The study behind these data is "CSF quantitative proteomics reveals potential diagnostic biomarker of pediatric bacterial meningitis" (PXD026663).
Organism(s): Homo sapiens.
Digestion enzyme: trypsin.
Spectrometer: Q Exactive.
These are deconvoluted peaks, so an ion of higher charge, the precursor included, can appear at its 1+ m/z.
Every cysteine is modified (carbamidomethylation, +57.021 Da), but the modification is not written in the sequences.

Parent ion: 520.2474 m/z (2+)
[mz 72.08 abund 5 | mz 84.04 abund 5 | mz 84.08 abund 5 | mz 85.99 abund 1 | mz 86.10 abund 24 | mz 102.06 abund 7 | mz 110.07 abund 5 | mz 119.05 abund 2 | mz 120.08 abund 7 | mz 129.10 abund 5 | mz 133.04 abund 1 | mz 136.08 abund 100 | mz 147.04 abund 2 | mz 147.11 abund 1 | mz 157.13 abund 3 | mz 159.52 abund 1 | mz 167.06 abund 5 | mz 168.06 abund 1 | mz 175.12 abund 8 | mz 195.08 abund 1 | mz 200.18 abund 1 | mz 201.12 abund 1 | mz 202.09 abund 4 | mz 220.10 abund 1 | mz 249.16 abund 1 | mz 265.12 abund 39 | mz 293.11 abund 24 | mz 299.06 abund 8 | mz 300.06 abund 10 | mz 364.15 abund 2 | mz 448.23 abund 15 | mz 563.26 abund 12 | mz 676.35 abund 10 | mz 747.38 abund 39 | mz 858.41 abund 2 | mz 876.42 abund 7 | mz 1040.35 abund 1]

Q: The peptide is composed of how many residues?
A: Length: 8 residues.

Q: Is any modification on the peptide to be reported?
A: No modification to report.

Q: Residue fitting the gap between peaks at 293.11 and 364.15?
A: Delta = 71.04; match: alanine (A) (residue mass 71.04).

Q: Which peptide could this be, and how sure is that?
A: YEALDCLR 99%

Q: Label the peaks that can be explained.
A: 84.04 [E-18 immonium], 86.10 [L/I immonium], 102.06 [E immonium], 133.04 [C(cam) immonium], 136.08 [Y immonium], 175.12 [y1], 265.12 [a2], 293.11 [b2], 364.15 [b3], 448.23 [y3], 563.26 [y4], 676.35 [y5], 747.38 [y6], 876.42 [y7]

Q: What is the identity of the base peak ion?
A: For m/z 136.08, the assignment is Y immonium: the immonium ion of tyrosine.

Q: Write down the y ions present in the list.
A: y1, y3, y4, y5, y6 and y7.